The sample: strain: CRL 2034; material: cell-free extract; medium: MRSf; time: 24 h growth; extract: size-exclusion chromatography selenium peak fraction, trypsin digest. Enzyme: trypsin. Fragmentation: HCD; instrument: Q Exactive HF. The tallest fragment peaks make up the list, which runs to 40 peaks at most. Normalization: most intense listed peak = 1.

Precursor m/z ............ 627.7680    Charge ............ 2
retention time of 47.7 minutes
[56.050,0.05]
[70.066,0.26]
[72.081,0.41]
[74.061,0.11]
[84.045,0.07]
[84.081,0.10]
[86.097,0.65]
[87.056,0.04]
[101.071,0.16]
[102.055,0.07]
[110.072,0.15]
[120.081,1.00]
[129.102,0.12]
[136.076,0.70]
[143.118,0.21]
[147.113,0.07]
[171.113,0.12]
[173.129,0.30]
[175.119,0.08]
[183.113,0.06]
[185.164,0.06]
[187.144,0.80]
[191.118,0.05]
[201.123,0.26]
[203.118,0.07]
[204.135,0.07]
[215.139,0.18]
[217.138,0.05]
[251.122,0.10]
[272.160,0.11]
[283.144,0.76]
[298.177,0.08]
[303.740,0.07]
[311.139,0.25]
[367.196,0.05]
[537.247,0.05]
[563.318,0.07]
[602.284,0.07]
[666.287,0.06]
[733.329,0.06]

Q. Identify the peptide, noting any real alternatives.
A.
* FYFMEM[+15.9949]NTR: 0.99

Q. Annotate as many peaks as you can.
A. 74.061 -> T immonium, 84.045 -> E-H2O immonium, 87.056 -> N immonium, 102.055 -> E immonium, 120.081 -> F immonium, 136.076 -> Y immonium, 175.119 -> y1, 283.144 -> a2, 311.139 -> b2, 537.247 -> y4, 666.287 -> y5, 733.329 -> y6-CH4SO

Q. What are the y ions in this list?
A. y1, y4 and y5.

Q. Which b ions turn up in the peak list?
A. b2.

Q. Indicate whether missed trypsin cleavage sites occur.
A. No.

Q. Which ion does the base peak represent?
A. The peak at m/z 120.081 comes from F immonium, that is, the immonium ion of phenylalanine.